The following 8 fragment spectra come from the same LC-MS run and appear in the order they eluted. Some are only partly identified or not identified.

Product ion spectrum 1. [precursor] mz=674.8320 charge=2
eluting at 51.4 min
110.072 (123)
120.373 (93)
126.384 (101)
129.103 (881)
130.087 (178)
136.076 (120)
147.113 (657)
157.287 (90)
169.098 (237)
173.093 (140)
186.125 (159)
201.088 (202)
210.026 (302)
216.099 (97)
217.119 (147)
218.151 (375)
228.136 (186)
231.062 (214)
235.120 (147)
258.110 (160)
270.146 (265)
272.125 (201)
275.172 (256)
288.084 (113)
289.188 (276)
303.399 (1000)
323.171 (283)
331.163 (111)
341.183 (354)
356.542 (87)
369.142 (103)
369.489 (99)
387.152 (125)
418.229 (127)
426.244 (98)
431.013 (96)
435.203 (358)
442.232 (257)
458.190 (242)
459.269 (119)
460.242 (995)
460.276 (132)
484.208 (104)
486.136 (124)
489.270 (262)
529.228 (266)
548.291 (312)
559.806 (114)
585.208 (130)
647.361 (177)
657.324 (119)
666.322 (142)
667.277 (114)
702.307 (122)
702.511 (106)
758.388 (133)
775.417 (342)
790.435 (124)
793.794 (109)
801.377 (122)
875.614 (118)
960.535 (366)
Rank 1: DDGTGKQVLC[Carbamidomethyl]GAK (near certain)
Theoretical neutral mass: 1347.6453 Da; Residues whose order the peaks leave open: G5-K6
Interpreted peaks: y1 at 147.113, y2 at 218.151, y3 at 275.172, y4 at 435.203, y5 at 548.291, y6 at 647.361, y7 at 775.417, y9 at 960.535, y11++ at 559.806, b2 at 231.062, b3 at 288.084, b7 at 702.307, b8 at 801.377, y1-H2O at 129.103, y1-NH3 at 130.087, y7-NH3 at 758.388, p-NH3++ at 666.322, internal-GTG at 216.099

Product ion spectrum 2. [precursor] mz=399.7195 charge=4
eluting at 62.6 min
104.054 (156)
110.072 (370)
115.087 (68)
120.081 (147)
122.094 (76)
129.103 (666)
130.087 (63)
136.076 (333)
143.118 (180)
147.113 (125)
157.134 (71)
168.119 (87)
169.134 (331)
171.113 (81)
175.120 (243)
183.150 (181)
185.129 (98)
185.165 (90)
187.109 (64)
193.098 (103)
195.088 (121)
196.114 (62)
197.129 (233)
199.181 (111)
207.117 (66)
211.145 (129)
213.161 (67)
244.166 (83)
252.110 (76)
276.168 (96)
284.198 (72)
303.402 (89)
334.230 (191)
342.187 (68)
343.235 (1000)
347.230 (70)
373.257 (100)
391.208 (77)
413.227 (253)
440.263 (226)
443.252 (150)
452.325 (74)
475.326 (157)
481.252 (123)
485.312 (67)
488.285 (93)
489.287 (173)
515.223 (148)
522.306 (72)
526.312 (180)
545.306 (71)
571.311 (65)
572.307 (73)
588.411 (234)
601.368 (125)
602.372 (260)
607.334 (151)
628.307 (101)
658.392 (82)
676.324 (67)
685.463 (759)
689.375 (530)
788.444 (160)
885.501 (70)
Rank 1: TKNHMVPVYLHTR (near certain)
Theoretical neutral mass: 1594.8402 Da; Residues whose order the peaks leave open: T1-H4, M5-V6
Interpreted peaks: y1 at 175.120, y2 at 276.168, y3 at 413.227, y3++ at 207.117, y4 at 526.312, y5 at 689.375, y6 at 788.444, y7 at 885.501, y7++ at 443.252, b4 at 481.252, imm. M at 104.054, imm. H at 110.072, imm. Y at 136.076

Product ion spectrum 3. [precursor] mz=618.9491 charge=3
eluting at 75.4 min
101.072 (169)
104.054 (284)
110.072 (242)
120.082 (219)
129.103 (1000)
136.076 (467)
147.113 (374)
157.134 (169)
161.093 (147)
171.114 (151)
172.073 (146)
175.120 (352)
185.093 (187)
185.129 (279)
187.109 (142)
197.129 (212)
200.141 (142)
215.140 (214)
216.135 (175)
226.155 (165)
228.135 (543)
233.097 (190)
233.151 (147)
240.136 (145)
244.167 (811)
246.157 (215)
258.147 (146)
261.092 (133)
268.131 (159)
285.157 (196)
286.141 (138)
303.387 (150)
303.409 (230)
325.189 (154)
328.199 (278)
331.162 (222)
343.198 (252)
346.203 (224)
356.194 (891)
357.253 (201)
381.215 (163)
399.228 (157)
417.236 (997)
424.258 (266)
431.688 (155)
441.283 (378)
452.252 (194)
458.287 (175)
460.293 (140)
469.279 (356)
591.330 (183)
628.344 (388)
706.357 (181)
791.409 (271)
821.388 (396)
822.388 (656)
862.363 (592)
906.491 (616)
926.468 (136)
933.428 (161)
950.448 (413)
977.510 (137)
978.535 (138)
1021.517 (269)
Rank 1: MEEFKSQLPAEEC[Carbamidomethyl]EK (toss-up)
Interpreted peaks: y1 at 147.113, y7 at 862.363, y7++ at 431.688, b2 at 261.092, y1-H2O at 129.103, y2-H2O at 258.147, a2 at 233.097, imm. Q at 101.072, imm. M at 104.054, imm. F at 120.082

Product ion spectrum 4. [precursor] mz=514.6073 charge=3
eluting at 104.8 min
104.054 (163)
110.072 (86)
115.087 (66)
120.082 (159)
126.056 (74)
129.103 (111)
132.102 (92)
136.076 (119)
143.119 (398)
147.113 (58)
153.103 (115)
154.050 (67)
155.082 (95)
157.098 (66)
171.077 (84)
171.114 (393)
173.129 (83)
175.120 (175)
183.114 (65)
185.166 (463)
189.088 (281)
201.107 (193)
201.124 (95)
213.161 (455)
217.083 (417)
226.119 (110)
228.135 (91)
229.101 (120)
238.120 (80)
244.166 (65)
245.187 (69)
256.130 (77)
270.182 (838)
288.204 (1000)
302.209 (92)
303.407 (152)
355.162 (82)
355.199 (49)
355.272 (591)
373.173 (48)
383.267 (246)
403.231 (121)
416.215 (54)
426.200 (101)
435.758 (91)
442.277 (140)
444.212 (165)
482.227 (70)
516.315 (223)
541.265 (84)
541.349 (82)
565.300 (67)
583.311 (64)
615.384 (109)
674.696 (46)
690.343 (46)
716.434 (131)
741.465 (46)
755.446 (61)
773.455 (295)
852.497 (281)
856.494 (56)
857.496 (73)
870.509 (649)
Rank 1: SEVGAPMPGTVIDIR (near certain)
Theoretical neutral mass: 1540.7919 Da; Residues whose order the peaks leave open: S1-E2, V3-G4
Interpreted peaks: y1 at 175.120, y2 at 288.204, y3 at 403.231, y4 at 516.315, y5 at 615.384, y6 at 716.434, y7 at 773.455, y8 at 870.509, y8++ at 435.758, b2 at 217.083, b4 at 373.173, b5 at 444.212, b6 at 541.265, y7-H2O at 755.446, y8-H2O at 852.497, b4-H2O at 355.162, b5-H2O at 426.200, a2 at 189.088, a5 at 416.215, internal-VG-CO at 129.103, internal-PG at 155.082, internal-VG at 157.098, internal-TV-CO at 173.129, internal-TV-H2O at 183.114, internal-VI-CO at 185.166, internal-PM-CO at 201.107, internal-TV at 201.124, internal-VI at 213.161, internal-GAP at 226.119, internal-VGA at 228.135, internal-PM at 229.101, internal-PGT-H2O at 238.120, internal-PGT at 256.130, internal-PGTV at 355.199, internal-PGTVID at 583.311, imm. M at 104.054

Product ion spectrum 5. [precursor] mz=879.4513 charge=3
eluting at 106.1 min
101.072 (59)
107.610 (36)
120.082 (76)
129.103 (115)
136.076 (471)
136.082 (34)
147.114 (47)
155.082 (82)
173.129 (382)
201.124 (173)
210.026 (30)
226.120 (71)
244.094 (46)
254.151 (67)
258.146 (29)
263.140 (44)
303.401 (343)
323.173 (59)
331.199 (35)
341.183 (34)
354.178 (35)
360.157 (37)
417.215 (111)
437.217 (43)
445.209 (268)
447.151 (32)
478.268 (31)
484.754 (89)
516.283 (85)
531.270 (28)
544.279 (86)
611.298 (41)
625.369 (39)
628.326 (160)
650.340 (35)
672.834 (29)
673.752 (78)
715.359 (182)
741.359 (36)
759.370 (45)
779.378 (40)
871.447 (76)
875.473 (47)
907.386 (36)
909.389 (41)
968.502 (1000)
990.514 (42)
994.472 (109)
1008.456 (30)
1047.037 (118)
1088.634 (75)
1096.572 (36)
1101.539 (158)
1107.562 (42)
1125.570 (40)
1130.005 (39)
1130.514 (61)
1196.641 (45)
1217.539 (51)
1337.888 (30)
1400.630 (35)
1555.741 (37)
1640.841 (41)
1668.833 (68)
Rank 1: [Gln->pyro-Glu]-QGIYVNTEGRPQQTLPGVSPPGMAR (very likely)
Theoretical neutral mass: 2635.3177 Da; Residues whose order the peaks leave open: Q1-Y4, N6-T7, E8-R10, P11-T14, G17-V18, P21-R25
Interpreted peaks: y5 at 531.270, y6 at 628.326, y7 at 715.359, y9 at 871.447, y10 at 968.502, y10++ at 484.754, y20++ at 1047.037, y21++ at 1096.572, b4 at 445.209, b5 at 544.279, b7 at 759.370, b10 at 1101.539, b14 at 1555.741, b15 at 1668.833, y6-NH3 at 611.298, b7-H2O at 741.359, a3 at 254.151, a4 at 417.215, a5 at 516.283, a15 at 1640.841, internal-PG at 155.082, internal-PQ at 226.120, internal-YV at 263.140, internal-PGVS at 341.183, internal-PQQ at 354.178, imm. Q at 101.072, imm. Y at 136.076

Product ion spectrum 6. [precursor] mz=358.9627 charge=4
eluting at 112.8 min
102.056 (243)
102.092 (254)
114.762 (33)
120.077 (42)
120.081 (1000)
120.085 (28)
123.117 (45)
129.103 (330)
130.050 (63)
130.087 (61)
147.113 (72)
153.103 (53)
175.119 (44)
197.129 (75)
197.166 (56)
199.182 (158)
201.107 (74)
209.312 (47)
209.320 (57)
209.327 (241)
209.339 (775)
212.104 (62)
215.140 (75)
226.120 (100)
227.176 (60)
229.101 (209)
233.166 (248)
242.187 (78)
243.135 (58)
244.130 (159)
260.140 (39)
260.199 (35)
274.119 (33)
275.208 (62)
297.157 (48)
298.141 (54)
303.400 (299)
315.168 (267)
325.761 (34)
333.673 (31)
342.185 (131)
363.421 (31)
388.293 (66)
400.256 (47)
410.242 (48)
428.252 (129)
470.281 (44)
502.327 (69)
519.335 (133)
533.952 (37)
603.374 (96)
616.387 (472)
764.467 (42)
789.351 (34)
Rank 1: KDALELFPMLKK (near certain)
Theoretical neutral mass: 1431.8160 Da; Residues whose order the peaks leave open: K1-D2, E5-F7
Interpreted peaks: y1 at 147.113, y2 at 275.208, y3 at 388.293, y4 at 519.335, y5 at 616.387, b2 at 244.130, b3 at 315.168, b4 at 428.252, y1-H2O at 129.103, y1-NH3 at 130.087, b2-H2O at 226.120, b3-H2O at 297.157, b3-NH3 at 298.141, b4-H2O at 410.242, a4 at 400.256, internal-PML at 342.185, internal-PMLK at 470.281, imm. E at 102.056, imm. F at 120.081

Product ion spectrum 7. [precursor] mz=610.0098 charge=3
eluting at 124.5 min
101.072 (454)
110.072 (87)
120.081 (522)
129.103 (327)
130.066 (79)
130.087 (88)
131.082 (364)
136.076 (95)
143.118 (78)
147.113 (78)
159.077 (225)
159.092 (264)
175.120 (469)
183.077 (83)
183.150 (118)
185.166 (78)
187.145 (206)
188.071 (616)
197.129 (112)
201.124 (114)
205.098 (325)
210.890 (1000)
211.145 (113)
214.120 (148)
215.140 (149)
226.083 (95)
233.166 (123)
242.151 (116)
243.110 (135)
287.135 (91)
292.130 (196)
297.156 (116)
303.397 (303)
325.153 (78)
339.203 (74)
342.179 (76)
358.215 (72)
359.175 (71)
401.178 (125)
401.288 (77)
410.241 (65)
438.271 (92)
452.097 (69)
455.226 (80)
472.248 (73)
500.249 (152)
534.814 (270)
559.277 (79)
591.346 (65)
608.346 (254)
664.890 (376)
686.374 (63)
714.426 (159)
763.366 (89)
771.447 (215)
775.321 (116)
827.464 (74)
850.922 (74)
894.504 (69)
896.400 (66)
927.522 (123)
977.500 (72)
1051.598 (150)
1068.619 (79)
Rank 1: SAQNVIFPILVAERDR (very likely)
Theoretical neutral mass: 1827.0003 Da; Residues whose order the peaks leave open: S1-A2, P8-D15
Interpreted peaks: y1 at 175.120, y9 at 1068.619, y9++ at 534.814, y10++ at 608.346, y11++ at 664.890, y12++ at 714.426, y13++ at 771.447, b2 at 159.077, b3 at 287.135, b4 at 401.178, b5 at 500.249, y9-NH3 at 1051.598, a2 at 131.082, internal-QNV at 342.179, internal-IFP at 358.215, imm. Q at 101.072, imm. F at 120.081

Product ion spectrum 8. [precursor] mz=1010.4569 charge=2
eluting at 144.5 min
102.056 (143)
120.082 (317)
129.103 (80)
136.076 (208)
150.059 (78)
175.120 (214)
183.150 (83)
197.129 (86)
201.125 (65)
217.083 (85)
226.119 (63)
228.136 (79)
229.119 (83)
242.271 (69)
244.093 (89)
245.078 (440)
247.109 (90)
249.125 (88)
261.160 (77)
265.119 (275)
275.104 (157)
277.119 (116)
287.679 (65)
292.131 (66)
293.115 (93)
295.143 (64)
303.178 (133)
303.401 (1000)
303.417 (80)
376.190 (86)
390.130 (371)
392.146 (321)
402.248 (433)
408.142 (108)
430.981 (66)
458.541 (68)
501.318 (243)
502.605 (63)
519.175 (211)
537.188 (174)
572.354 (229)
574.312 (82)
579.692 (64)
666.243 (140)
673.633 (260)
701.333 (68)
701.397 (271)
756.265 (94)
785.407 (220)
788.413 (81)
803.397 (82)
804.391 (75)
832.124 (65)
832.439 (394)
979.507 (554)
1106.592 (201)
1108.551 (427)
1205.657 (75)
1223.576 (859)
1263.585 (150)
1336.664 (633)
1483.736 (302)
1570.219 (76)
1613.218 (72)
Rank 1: EYDEFIDEFMEAVVQR (near certain)
Theoretical neutral mass: 2018.8932 Da; Residues whose order the peaks leave open: E1-Y2
Interpreted peaks: y1 at 175.120, y2 at 303.178, y3 at 402.248, y4 at 501.318, y5 at 572.354, y6 at 701.397, y7 at 832.439, y8 at 979.507, y9 at 1108.551, y10 at 1223.576, y11 at 1336.664, y12 at 1483.736, b2 at 293.115, b3 at 408.142, b4 at 537.188, b2-H2O at 275.104, b3-H2O at 390.130, b4-H2O at 519.175, b5-H2O at 666.243, a1 at 102.056, a2 at 265.119, internal-ID-CO at 201.125, internal-DE-CO at 217.083, internal-VQ at 228.136, internal-ID at 229.119, internal-DE at 245.078, internal-EF-CO at 249.125, internal-FI at 261.160, internal-EF at 277.119, internal-FID at 376.190, internal-DEF at 392.146, imm. F at 120.082, imm. Y at 136.076

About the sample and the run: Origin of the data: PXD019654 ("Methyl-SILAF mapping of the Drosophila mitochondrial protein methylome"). The sample was taken from Drosophila melanogaster. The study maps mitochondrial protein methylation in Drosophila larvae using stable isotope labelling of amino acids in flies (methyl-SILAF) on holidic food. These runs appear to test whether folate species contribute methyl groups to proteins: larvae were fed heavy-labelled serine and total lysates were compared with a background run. Protease used: trypsin. The data were collected using HCD fragmentation.